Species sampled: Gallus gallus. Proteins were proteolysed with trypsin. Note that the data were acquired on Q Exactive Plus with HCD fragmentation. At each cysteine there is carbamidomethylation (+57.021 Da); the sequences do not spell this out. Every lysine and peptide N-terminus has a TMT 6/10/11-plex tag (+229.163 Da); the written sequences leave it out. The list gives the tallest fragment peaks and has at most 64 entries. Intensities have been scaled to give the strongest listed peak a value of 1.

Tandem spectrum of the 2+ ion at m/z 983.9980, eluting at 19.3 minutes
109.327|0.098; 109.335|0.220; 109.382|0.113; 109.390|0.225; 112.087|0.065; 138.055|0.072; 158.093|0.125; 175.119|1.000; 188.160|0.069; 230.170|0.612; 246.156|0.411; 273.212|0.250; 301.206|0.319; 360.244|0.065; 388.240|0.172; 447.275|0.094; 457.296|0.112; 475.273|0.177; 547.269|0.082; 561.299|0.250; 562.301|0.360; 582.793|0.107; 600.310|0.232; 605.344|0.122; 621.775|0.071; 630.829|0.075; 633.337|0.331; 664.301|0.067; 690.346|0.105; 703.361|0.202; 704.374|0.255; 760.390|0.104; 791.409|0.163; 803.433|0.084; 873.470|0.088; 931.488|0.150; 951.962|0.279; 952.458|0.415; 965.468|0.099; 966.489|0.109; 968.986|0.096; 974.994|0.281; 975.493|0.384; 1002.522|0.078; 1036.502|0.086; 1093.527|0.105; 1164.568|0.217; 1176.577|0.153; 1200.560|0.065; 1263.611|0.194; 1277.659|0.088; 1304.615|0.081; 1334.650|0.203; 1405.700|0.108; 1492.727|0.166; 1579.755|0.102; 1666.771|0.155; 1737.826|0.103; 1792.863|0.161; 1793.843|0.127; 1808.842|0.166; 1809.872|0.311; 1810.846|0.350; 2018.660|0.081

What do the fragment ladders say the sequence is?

For the precursor at m/z 983.9980 in charge state 2+, the neutral mass is 1965.981 Da.

y series from the C-terminal end, starting value H2O + H+ (19.018):
y1 175.119: +156.101 = R
y 561.299: +386.180 = a gap of unknown composition
y 690.346: +129.047 = E
y 803.433: +113.087 = L/I
y 931.488: +128.055 = a gap that could be Q, or A + G
y 1002.522: +71.034 = A
y 1176.577: +174.055 = a gap consistent with S + S
y 1263.611: +87.034 = S
y 1334.650: +71.039 = A
y 1405.700: +71.050 = A
y 1492.727: +87.027 = S
y 1579.755: +87.028 = S
y 1666.771: +87.016 = S
Mass difference, last y ion to MH+: 300.22 = A with the terminal +229.16

The b series goes from the N-terminus, and its starting value is a proton (1.007):
b1 301.206: +300.199 = A with the terminal +229.16
b2 388.240: +87.034 = S
b3 475.273: +87.033 = S
b4 562.301: +87.028 = S
b5 633.337: +71.036 = A
b6 704.374: +71.037 = A
b7 791.409: +87.035 = S
b9 965.468: +174.059 = a gap consistent with S + S
b10 1036.502: +71.034 = A
b11 1093.527: +57.025 = G
b12 1164.568: +71.041 = A
b13 1277.659: +113.091 = L/I
b 1792.863: +515.204 = a gap of unknown composition
Last b -> MH+ - H2O (whole peptide): 156.12 = R

What the steps support is ASSSAAS(174.059 Da)AGALE(386.180 Da)R; they leave the rest open. L is written for L/I.

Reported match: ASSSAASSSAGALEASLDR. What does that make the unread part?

174.059: SS, 174.064 by calculation
386.180: ASLD, 386.180 by calculation
Whole peptide: calculated 1965.981 Da, measured 1965.981.

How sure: 99%
What each peak is:
m/z 175.119: y1
m/z 561.299: y5
m/z 690.346: y6
m/z 803.433: y7
m/z 931.488: y9
m/z 1002.522: y10
m/z 1176.577: y12
m/z 1263.611: y13
m/z 1334.650: y14
m/z 1405.700: y15
m/z 703.361: y15++
m/z 1492.727: y16
m/z 1579.755: y17
m/z 1666.771: y18
m/z 301.206: b1
m/z 388.240: b2
m/z 475.273: b3
m/z 562.301: b4
m/z 633.337: b5
m/z 704.374: b6
m/z 791.409: b7
m/z 965.468: b9
m/z 1036.502: b10
m/z 1093.527: b11
m/z 1164.568: b12
m/z 1277.659: b13
m/z 1792.863: b18
m/z 158.093: y1-NH3
m/z 273.212: a1
m/z 360.244: a2
m/z 447.275: a3
m/z 605.344: a5
m/z 974.994: parent-H2O++
m/z 975.493: parent-NH3++
m/z 112.087: immonium R-NH3
m/z 230.170: tag ion